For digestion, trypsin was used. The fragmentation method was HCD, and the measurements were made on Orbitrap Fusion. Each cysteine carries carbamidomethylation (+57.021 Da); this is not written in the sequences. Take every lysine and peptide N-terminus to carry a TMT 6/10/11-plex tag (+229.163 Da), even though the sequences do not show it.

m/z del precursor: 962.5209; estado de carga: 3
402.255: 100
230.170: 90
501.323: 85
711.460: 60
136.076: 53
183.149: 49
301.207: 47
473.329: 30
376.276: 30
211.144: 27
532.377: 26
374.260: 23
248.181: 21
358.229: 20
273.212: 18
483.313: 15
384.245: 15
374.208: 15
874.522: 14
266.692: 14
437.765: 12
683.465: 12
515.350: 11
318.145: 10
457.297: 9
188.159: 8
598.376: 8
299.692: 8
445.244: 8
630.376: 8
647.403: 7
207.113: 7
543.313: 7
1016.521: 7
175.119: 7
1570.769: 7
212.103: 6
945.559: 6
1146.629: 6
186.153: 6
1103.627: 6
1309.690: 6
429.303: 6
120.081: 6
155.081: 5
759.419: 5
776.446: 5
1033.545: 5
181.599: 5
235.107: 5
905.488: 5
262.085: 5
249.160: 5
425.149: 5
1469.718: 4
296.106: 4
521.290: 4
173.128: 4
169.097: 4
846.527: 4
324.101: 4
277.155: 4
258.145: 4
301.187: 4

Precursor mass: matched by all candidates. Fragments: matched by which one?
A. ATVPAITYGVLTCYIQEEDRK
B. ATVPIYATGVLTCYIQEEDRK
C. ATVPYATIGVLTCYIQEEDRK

The answer is B. Counting the matched b and y ions gives 16 for A, 19 for B and 16 for C.

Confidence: confident, 99%
Explained peaks: 376.276 (y1); 532.377 (y2); 266.692 (y2++); 647.403 (y3); 776.446 (y4); 905.488 (y5); 1033.545 (y6); 1146.629 (y7); 1309.690 (y8); 1469.718 (y9); 1570.769 (y10); 301.207 (b1); 402.255 (b2); 501.323 (b3); 598.376 (b4); 711.460 (b5); 874.522 (b6); 945.559 (b7); 1103.627 (b9); 515.350 (y2-NH3); 630.376 (y3-NH3); 759.419 (y4-NH3); 1016.521 (y6-NH3); 384.245 (b2-H2O); 483.313 (b3-H2O); 273.212 (a1); 374.260 (a2); 473.329 (a3); 683.465 (a5); 846.527 (a6); 183.149 (int. PI-CO); 207.113 (int. YA-CO); 211.144 (int. PI); 235.107 (int. YA); 249.160 (int. IY-CO); 258.145 (int. TGV); 262.085 (int. TC); 277.155 (int. IY); 296.106 (int. CY-CO); 324.101 (int. CY); 374.208 (int. PIY); 425.149 (int. TCY); 445.244 (int. PIYA); 136.076 (imm(Y)); 230.170 (cleaved tag)